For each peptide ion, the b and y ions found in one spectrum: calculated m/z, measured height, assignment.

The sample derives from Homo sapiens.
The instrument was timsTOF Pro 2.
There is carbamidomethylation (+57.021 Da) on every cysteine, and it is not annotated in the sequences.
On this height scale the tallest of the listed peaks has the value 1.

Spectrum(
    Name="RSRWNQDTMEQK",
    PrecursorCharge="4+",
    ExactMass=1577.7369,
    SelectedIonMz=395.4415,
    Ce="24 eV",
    mz=[350.686, 472.228, 522.752, 414.715, 275.171, 586.321, 535.254, 404.214, 636.302],
    rel=[1.00, 0.88, 0.82, 0.69, 0.63, 0.63, 0.54, 0.53, 0.38],
    ann=["b5(2+)", "b7(2+)", "b8(2+)", "b6(2+)", "y2", "b4", "y4", "y3", "y5"]
)

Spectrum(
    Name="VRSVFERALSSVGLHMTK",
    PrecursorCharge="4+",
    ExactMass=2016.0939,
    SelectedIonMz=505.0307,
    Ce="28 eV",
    mz=[616.841, 529.809, 686.365, 573.325, 666.375, 256.177, 315.176, 516.260, 343.686, 473.267, 589.346, 694.886, 379.201, 629.344, 751.428, 258.634, 718.388, 885.478, 442.277, 437.748, 480.253],
    rel=[1.00, 0.58, 0.54, 0.47, 0.46, 0.40, 0.39, 0.37, 0.36, 0.35, 0.33, 0.32, 0.32, 0.27, 0.27, 0.25, 0.24, 0.21, 0.21, 0.13, 0.03],
    ann=["b11(2+)", "b9(2+)", "y6", "b10(2+)", "b12(2+)", "b2", "y5(2+)", "y4", "y6(2+)", "b8(2+)", "b5", "b13(2+)", "y3", "y5", "b14(2+)", "y4(2+)", "b6", "b16(2+)", "b4", "b7(2+)", "y9(2+)"]
)

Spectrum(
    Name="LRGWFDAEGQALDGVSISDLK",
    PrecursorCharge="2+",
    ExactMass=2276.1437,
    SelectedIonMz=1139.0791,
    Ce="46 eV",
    mz=[260.197, 1117.610, 775.389, 818.462, 662.372, 1231.585, 513.293],
    rel=[1.00, 0.76, 0.74, 0.74, 0.69, 0.59, 0.56],
    ann=["y2", "y11", "b6", "y8", "y6", "b11", "b4"]
)